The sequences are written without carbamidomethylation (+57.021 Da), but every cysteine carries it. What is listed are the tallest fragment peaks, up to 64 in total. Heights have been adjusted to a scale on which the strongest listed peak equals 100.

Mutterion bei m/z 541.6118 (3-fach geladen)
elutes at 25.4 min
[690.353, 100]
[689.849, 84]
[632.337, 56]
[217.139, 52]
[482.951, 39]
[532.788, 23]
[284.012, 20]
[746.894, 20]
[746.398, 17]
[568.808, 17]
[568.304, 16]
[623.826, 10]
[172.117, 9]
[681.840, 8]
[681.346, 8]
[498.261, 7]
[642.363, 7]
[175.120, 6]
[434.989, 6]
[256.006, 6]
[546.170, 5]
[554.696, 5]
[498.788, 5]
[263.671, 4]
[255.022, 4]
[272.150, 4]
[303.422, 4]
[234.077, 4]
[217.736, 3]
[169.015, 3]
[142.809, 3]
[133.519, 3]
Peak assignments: [(175.12, "y_1"), (532.79, "y_8++"), (568.30, "y_9++"), (632.34, "y_10++"), (689.85, "y_11++"), (746.40, "y_12++"), (623.83, "y_10-NH3++"), (217.14, "a_2"), (568.81, "y_9++ isotope"), (690.35, "y_11++ isotope"), (746.89, "y_12++ isotope")]
Proposed sequence: MIDQAHQEERPIR
Posterior probability: 99%
Next best: none in contention
Calculated monoisotopic mass: 1621.7995 Da
Mass error: +8.7 ppm
Explained intensity: 72%
Bond coverage: 6 of 12
Source protein: Eukaryotic translation initiation factor 3 subunit K (EIF3K, Q9UBQ5)
Species: Homo sapiens
Precursor neutral mass: 1621.814 Da
Residues whose order the peaks leave open: H6-I12

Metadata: The sample derives from Homo sapiens. Which fragmentation method? HCD.